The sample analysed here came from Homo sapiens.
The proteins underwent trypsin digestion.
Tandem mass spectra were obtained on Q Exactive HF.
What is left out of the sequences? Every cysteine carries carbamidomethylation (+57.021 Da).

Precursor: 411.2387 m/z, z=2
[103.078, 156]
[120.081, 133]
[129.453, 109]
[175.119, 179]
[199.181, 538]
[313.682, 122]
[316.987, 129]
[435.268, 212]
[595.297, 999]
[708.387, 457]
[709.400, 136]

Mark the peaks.
y1 +R 175.119, y5 595.297, y6 +L 708.387, a2 199.181, Imm-F 120.081

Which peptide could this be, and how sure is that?
ILFAMAR - highly likely

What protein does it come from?
Isoform 2 of Cationic amino acid transporter 2 (SLC7A2, P52569-2), residues 403 to 409.

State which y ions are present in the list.
y1, y5 and y6.